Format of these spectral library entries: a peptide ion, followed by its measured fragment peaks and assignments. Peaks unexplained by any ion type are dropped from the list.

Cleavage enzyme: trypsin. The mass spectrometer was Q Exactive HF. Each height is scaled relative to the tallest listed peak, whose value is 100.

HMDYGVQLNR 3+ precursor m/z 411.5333
#1 101.071=15.9 "immonium Q"
#2 110.071=79.0 "immonium H"
#3 112.087=16.7 "immonium R-NH3"
#4 136.075=49.0 "immonium Y"
#5 158.092=51.2 "y1-NH3"
#6 175.118=100.0 "y1"
#7 269.105=25.9 "b2"
#8 272.134=17.8 "y2-NH3"
#9 289.161=23.3 "y2"
#10 366.120=28.6 "b3-H2O"
#11 384.133=16.0 "b3"
#12 402.245=57.8 "y3"
#13 512.291=12.5 "y4-H2O"
#14 513.280=46.9 "y4-NH3"
#15 530.303=81.8 "y4"
#16 547.195=15.0 "b4"
#17 604.218=72.8 "b5"
Assignment confidence: 0.99

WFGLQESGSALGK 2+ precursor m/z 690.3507
#1 102.055=40.6 "immonium E"
#2 120.081=46.9 "immonium F"
#3 129.102=77.6 "y1-H2O"
#4 130.086=38.6 "y1-NH3"
#5 147.112=50.0 "y1"
#6 159.091=97.5 "immonium W"
#7 186.123=19.0 "y2-H2O"
#8 204.134=67.8 "y2"
#9 306.159=100.0 "a2"
#10 317.218=25.2 "y3"
#11 334.152=33.9 "b2"
#12 388.253=20.4 "y4"
#13 391.176=49.7 "b3"
#14 532.307=24.9 "y6"
#15 748.383=40.2 "y8"
#16 859.413=36.7 "y9-NH3"
#17 876.437=37.2 "y9"
#18 989.516=18.0 "y10"
#19 1046.541=99.0 "y11"
#20 1193.603=32.5 "y12"
Assignment confidence: 0.99

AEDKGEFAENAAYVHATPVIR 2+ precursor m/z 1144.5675
#1 175.118=32.6 "y1"
#2 201.086=8.7 "b2"
#3 244.129=29.9 "internal DK"
#4 316.112=8.8 "b3"
#5 430.191=6.5 "internal EDKG"
#6 444.207=7.2 "b4"
#7 467.294=6.4 "y4-NH3"
#8 483.219=15.4 "b5-H2O"
#9 484.323=78.3 "y4"
#10 501.232=13.5 "b5"
#11 585.372=45.4 "y5"
#12 602.273=8.0 "a6"
#13 612.258=6.4 "b6-H2O"
#14 630.272=37.5 "b6"
#15 656.407=47.3 "y6"
#16 777.339=28.0 "b7"
#17 793.466=100.0 "y7"
#18 848.373=17.0 "b8"
#19 892.535=47.6 "y8"
#20 922.957=9.0 "y17 2+"
#21 977.427=13.8 "b9"
#22 987.018=27.1 "y18 2+"
#23 1044.537=19.0 "y19 2+"
#24 1055.597=45.1 "y9"
#25 1091.447=7.4 "b10"
#26 1126.634=55.5 "y10"
#27 1136.061=34.3 "prec-NH3 2+"
#28 1162.496=11.2 "b11"
#29 1197.671=37.9 "y11"
#30 1233.530=11.6 "b12"
#31 1311.710=51.4 "y12"
#32 1396.581=9.8 "b13"
#33 1440.755=41.2 "y13"
#34 1495.671=12.2 "b14"
#35 1511.792=51.0 "y14"
#36 1632.704=8.5 "b15"
#37 1658.866=26.8 "y15"
#38 1844.924=15.7 "y17"
Assignment confidence: 0.99

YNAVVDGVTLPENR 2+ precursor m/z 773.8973
#1 136.075=42.7 "immonium Y"
#2 143.117=4.8 "internal AV-CO"
#3 158.092=4.0 "y1-NH3"
#4 171.112=5.0 "internal AV"
#5 175.118=18.9 "y1"
#6 186.087=7.0 "internal NA"
#7 250.118=7.2 "a2"
#8 261.088=10.0 "b2-NH3"
#9 278.112=78.4 "b2"
#10 285.154=12.9 "internal NAV"
#11 289.160=15.5 "y2"
#12 349.149=100.0 "b3"
#13 420.222=11.6 "a4"
#14 431.194=6.0 "b4-NH3"
#15 448.218=20.7 "b4"
#16 498.229=17.0 "y4-NH3"
#17 515.256=56.4 "y4"
#18 628.342=17.0 "y5"
#19 729.387=46.4 "y6"
#20 828.453=9.6 "y7"
#21 885.476=65.0 "y8"
#22 1000.502=69.0 "y9"
#23 1082.547=4.9 "y10-NH3"
#24 1099.570=77.9 "y10"
#25 1198.637=20.0 "y11"
#26 1269.681=11.1 "y12"
Assignment confidence: 0.99